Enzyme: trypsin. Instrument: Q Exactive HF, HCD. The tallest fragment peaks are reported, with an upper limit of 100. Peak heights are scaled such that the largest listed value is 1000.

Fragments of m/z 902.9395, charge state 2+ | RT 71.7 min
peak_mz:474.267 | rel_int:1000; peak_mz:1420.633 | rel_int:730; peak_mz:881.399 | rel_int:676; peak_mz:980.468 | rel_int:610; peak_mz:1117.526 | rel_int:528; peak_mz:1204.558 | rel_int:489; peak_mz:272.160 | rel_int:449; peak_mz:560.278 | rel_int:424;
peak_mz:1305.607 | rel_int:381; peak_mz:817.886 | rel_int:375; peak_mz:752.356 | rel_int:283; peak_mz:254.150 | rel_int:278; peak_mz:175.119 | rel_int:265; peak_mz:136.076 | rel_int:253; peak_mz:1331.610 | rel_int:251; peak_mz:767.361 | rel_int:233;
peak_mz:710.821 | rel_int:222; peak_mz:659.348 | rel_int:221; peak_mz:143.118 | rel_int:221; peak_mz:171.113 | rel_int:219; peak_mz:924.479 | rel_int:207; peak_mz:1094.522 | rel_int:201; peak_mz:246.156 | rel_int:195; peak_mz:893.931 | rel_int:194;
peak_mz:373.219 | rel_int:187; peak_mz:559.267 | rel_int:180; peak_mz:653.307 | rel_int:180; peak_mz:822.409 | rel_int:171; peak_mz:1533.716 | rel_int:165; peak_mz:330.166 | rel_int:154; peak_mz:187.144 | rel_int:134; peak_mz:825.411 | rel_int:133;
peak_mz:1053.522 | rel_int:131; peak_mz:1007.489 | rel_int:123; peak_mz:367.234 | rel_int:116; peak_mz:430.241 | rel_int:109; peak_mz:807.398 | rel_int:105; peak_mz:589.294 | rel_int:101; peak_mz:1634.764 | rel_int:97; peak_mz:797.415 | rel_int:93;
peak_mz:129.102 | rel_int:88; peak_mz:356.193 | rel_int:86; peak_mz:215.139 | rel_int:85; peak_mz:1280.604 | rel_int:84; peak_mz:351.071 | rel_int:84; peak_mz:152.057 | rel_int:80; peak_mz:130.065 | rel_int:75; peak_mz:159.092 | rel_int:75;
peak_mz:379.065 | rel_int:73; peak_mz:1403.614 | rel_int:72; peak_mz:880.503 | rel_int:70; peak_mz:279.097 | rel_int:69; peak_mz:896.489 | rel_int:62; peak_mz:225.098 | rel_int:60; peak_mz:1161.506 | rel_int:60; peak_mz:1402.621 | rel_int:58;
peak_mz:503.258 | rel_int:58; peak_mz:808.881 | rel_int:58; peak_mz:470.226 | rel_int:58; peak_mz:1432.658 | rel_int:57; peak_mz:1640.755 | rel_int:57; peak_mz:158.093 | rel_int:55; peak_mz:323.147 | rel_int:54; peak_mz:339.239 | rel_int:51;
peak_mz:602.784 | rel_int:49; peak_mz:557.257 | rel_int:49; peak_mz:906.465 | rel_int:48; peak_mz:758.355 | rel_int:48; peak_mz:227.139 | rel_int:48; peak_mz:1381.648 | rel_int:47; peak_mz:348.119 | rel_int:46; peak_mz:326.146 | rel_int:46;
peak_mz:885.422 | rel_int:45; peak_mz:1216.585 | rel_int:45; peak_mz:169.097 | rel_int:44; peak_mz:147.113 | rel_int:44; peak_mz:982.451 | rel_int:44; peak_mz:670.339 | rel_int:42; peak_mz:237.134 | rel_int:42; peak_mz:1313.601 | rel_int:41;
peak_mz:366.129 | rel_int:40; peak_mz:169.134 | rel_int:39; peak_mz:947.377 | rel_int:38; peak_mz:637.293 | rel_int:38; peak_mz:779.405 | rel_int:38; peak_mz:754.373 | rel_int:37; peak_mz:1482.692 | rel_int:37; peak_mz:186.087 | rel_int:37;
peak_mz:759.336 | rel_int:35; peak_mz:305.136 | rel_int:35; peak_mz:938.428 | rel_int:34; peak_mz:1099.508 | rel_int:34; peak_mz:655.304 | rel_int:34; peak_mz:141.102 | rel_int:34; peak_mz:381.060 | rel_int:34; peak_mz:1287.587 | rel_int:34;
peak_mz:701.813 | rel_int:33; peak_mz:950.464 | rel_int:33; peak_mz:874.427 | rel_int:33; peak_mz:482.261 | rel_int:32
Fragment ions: 136.076 Imm-Y; 143.118 a2+; 158.093 y1-NH3+; 171.113 b2+; 175.119 y1+; 187.144 int. IT-CO; 215.139 int. IT; 225.098 int. SH; 237.134 int. HV; 254.150 b3-H2O+; 272.160 b3+; 279.097 int. YD; 326.146 int. TSH; 330.166 int. TIN[Deamidated]; 356.193 y3-NH3+; 367.234 b4-H2O+; 373.219 y3+; 474.267 y4+; 482.261 b5-H2O+; 559.267 y9++; 589.294 y5+; 602.784 y10++; 653.307 y11++; 670.339 b7-H2O+; 701.813 y12-H2O++; 710.821 y12++; 752.356 y6+; 758.355 y13-H2O++; 767.361 y13++; 797.415 a8+; 807.398 b8-H2O+; 808.881 y14-H2O++; 817.886 y14++; 825.411 b8+; 874.427 y15++; 881.399 y7+; 893.931 p-H2O++; 896.489 a9+; 906.465 b9-H2O+; 924.479 b9+; 980.468 y8+; 1053.522 b10+; 1099.508 y9-H2O+; 1117.526 y9+; 1204.558 y10+; 1216.585 b11+; 1287.587 y11-H2O+; 1305.607 y11+; 1313.601 b12-H2O+; 1331.610 b12+; 1402.621 y12-H2O+; 1403.614 y12-NH3+; 1420.633 y12+; 1432.658 b13+; 1533.716 y13+; 1634.764 y14+
Peptide matches:
#1 GITIN[Deamidated]TSHVEYDTPTR	high
Mods: deamidation on N5; Formula: C77H121N21O29; Bond coverage: 14 of 15; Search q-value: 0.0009